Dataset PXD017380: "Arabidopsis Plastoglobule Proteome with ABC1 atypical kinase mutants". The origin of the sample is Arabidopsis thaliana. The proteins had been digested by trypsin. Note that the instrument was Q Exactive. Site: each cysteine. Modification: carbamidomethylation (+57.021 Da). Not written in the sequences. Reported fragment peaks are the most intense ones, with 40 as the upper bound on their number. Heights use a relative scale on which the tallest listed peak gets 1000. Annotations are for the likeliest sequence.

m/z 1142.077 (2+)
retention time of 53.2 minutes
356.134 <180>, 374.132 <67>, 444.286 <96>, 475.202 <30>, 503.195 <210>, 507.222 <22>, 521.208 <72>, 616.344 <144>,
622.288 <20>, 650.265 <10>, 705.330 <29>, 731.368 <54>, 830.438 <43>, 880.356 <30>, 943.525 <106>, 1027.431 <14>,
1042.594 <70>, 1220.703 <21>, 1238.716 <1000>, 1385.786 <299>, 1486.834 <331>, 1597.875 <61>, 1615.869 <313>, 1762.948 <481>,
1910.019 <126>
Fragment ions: {"y6": 616.34, "y7 +D": 731.37, "y8 +V": 830.44, "y9 +L": 943.53, "y10 +V": 1042.59, "y12 +PV": 1238.72, "y13 +F": 1385.79, "y14 +T": 1486.83, "y15 +E": 1615.87, "y16 +F": 1762.95, "y17 +F": 1910.02, "b4": 521.21, "y12-H2O": 1220.70, "y15-H2O": 1597.88, "b4-H2O": 503.20, "b5-H2O": 650.27, "b7-H2O": 880.36, "b8-H2O": 1027.43, "int PTFFE": 622.29}
Peptide candidates: {"(+27.99)-M(+15.99)PTFFETFPVVLVDGDGIVR": "tentative, 55%", "(+27.99)-MP(+15.99)TFFETFPVVLVDGDGIVR": "doubtful, 20%", "M(+15.99)PT(+27.99)FFETFPVVLVDGDGIVR": "doubtful, 15%"}
Localization is not certain.
Neutral mass: 2282.139 Da